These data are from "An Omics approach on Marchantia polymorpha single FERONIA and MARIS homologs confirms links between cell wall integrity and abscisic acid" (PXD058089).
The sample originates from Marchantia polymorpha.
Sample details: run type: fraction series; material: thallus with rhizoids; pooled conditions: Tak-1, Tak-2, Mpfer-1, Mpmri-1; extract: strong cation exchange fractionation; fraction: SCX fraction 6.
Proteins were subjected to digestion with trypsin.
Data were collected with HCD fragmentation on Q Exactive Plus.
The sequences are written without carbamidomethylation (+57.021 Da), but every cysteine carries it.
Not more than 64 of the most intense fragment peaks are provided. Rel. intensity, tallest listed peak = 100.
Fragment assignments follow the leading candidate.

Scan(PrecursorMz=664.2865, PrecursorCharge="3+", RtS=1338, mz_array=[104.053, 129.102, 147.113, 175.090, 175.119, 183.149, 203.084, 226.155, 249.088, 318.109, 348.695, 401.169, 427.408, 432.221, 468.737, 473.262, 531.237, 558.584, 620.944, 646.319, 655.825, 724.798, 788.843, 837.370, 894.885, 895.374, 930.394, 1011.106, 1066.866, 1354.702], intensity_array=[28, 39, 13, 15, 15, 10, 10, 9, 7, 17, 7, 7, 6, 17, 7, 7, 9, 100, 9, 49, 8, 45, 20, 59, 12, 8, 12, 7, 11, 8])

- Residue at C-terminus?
  Arginine, written R.

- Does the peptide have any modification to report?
  No modifications to list.

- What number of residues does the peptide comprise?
  17 residues.

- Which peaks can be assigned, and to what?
  175.12 = y1 | 432.22 = y4 | 531.24 = y9(2+) | 724.80 = y12(2+) | 788.84 = y13(2+) | 837.37 = y14(2+) | 558.58 = y14(3+) | 894.89 = y15(2+) | 203.08 = b2 | 318.11 = b3 | 401.17 = b7(2+) | 930.39 = b8 | 175.09 = a2 | 226.16 = int. PK | 104.05 = Imm-M

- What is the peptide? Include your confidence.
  {"MADPKEEEQRDDDAGER": 0.99}